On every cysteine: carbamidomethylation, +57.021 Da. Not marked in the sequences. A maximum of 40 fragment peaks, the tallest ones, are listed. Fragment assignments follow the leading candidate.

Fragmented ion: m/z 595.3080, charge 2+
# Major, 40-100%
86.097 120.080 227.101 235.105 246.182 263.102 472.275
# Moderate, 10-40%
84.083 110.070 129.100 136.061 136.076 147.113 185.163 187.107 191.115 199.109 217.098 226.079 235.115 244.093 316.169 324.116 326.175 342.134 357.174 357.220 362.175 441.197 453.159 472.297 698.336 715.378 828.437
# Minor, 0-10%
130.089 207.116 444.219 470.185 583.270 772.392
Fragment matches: y_1+ +K = 147.113, y_2+ +V = 246.182, y_4+ +PE = 472.275, y_7+ +LQD = 828.437, b_2+ +FD = 263.102, b_3+ +V = 362.175, y_1-H2O+ = 129.100, y_1-NH3+ = 130.089, y_6-NH3+ = 698.336, a_2+ = 235.105, internal-PE-CO = 199.109, internal-PE = 227.101, internal-QD = 244.093, internal-LQD = 357.174, internal-DPEV = 441.197, internal-QDPE = 470.185, Imm-L/I = 86.097, Imm-F = 120.080
Candidate sequences: {"FDVLQDPEVK": "99%"}
PTMs: none
Molecular formula: C54H84N12O18
Theoretical neutral mass: 1188.6027 Da
Precursor error: -1.0 ppm
Matched intensity: 65%
Bond coverage: 5 of 9
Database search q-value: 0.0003
Species: Klebsiella pneumoniae
Measured neutral mass: 1188.601 Da
Order taken from the database: F1-D2, L4-D6, P7-E8

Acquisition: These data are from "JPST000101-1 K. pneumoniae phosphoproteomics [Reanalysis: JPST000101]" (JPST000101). Source organism: Klebsiella pneumoniae. Experimental condition: extract: phosphopeptide enrichment. Enzyme used for proteolysis: trypsin. Data acquired on TripleTOF 5600.